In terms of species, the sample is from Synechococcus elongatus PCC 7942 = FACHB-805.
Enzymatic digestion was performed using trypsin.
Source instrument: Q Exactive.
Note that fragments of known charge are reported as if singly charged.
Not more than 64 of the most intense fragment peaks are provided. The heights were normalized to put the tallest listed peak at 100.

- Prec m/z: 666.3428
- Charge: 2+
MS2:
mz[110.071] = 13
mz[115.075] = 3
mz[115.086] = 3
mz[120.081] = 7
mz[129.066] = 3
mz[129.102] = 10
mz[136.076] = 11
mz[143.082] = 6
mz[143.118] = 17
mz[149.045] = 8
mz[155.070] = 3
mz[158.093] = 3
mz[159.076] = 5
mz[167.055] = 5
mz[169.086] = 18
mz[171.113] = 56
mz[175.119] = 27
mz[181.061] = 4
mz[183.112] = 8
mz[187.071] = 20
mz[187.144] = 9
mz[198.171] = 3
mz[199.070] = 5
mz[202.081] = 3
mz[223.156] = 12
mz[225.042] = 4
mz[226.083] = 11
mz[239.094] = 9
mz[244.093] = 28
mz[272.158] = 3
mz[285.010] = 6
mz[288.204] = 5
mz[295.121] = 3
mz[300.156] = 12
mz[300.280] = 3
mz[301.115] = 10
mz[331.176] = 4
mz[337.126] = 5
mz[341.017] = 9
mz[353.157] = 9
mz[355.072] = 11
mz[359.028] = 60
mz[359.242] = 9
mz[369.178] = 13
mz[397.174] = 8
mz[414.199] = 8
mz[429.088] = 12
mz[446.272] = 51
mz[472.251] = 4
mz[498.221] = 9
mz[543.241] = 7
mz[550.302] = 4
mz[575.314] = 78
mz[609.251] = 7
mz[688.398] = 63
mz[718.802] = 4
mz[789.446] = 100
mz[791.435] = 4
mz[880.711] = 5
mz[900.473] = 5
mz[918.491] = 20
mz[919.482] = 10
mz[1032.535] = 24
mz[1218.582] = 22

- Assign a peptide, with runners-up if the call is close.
  LGENETIESALR
Chance of being right: 99%

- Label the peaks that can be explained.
  143.12 = a2 | 158.09 = y1-NH3 | 159.08 = internal-SA | 171.11 = b2 | 175.12 = y1 | 187.07 = internal-GE | 226.08 = internal-EN-H2O | 244.09 = internal-EN | 272.16 = a3 | 288.20 = y2 | 300.16 = b3 | 301.12 = internal-GEN | 359.24 = y3 | 397.17 = b4-NH3 | 414.20 = b4 | 446.27 = y4 | 543.24 = b5 | 575.31 = y5 | 688.40 = y6 | 789.45 = y7 | 900.47 = y8-H2O | 918.49 = y8 | 1032.54 = y9 | 1218.58 = y11